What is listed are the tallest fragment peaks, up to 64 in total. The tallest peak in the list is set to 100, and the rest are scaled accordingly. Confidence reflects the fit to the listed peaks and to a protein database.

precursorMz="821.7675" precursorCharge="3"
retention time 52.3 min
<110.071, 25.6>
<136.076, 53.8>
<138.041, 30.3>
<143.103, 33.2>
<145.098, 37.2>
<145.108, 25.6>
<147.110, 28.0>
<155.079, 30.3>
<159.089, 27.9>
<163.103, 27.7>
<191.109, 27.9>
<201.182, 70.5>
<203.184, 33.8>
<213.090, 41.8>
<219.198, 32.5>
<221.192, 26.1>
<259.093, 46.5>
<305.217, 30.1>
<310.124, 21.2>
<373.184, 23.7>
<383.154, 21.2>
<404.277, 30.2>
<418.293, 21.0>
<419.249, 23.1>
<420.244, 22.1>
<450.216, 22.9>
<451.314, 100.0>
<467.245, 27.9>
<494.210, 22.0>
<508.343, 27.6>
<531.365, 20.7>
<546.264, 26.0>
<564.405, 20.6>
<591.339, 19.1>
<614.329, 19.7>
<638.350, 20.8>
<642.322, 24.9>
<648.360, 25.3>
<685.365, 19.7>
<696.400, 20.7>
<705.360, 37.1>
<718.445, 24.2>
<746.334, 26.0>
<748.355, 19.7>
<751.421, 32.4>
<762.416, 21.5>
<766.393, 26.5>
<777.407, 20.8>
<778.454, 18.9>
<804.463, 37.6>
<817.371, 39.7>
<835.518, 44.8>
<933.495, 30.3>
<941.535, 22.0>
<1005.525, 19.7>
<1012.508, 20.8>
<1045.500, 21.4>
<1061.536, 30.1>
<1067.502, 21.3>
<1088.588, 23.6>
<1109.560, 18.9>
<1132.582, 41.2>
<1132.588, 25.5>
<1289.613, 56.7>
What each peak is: y1 +K(itraq8) = 451.314 | y2 +I = 564.405 | y5 +AAE = 835.518 | b1 +(itraq8)-N = 419.249 | b3 +AT = 591.339 | b5 +NV = 804.463 | b6 +E = 933.495 | b7 +Q = 1061.536 | b8 +A = 1132.588
Call: (itraq8)-NATNVEQAFMAM(ox)AAEIK(itraq8) [tentative, 60%]; alternatively (itraq8)-NATNVEQAFM(ox)AMAAEIK(itraq8) [doubtful, 35%]

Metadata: The sample was obtained from Arachis hypogaea. Digest: trypsin. Mass spectrometer used: TripleTOF 5600.